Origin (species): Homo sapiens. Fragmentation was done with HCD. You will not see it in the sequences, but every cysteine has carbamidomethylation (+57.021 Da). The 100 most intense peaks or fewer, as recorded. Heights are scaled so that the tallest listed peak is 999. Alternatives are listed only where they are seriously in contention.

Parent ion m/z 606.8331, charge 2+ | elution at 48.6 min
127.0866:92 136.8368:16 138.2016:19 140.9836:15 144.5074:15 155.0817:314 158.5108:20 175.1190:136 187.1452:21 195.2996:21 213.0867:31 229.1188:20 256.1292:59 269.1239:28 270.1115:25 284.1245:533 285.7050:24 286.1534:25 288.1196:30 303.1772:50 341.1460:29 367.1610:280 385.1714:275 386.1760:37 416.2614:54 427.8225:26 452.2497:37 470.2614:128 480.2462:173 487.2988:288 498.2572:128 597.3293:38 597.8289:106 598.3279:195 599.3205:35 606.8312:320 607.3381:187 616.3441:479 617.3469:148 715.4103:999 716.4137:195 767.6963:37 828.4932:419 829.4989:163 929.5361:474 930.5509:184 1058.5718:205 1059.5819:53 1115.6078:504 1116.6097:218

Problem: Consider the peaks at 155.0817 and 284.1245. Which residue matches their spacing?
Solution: Between the peaks lies a gap of 129.0428, matching glutamate (E), for which the residue mass is 129.0426.

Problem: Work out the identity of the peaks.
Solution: 175.1190 = y1 | 303.1772 = y2 | 416.2614 = y3 | 487.2988 = y4 | 616.3441 = y5 | 715.4103 = y6 | 828.4932 = y7 | 929.5361 = y8 | 1115.6078 = y10 | 155.0817 = b2 | 284.1245 = b3 | 385.1714 = b4 | 498.2572 = b5 | 597.3293 = b6 | 286.1534 = y2-NH3 | 599.3205 = y5-NH3 | 367.1610 = b4-H2O | 480.2462 = b5-H2O | 127.0866 = a2 | 256.1292 = a3 | 470.2614 = a5 | 597.8289 = p-H2O(2+) | 606.8312 = p(2+) | 229.1188 = int. VE | 288.1196 = int. GET | 386.1760 = b4 13C | 607.3381 = p(2+) 13C | 617.3469 = y5 13C | 716.4137 = y6 13C | 829.4989 = y7 13C | 1116.6097 = y10 13C

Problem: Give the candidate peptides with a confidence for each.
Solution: PGETIVEALQR
Posterior probability: 0.99
Competing matches: none close